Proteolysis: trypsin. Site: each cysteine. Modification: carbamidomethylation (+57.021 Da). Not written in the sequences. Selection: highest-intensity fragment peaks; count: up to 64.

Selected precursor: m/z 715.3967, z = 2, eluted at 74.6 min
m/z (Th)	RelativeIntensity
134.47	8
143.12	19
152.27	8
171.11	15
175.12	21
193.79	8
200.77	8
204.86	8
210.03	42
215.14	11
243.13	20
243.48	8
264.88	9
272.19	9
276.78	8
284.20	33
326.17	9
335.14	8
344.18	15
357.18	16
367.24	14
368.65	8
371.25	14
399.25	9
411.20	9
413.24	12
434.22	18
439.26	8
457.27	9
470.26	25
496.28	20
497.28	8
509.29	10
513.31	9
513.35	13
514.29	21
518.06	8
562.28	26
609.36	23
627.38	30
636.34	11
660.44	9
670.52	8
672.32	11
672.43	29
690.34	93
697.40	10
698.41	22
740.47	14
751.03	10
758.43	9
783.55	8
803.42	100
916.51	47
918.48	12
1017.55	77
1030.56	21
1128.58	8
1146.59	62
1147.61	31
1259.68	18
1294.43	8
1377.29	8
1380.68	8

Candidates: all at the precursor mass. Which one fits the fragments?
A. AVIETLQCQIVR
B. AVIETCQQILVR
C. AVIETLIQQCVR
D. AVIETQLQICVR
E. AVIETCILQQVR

Answer: C
Tally of matched b and y ions: 12 for A, 10 for B, 16 for C, 11 for D and 10 for E.

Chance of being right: 0.99
Peak labels: y1 (175.12), y3 (434.22), y4 (562.28), y5 (690.34), y6 (803.42), y7 (916.51), y8 (1017.55), y8(2+) (509.29), y9 (1146.59), y10 (1259.68), b2 (171.11), b3 (284.20), b4 (413.24), b5 (514.29), b6 (627.38), b7 (740.47), y9-18 (1128.58), b5-18 (496.28), b6-18 (609.36), a2 (143.12), internal TL (215.14), internal IE (243.13), internal IET-18 (326.17), internal IET (344.18), internal IETL (457.27)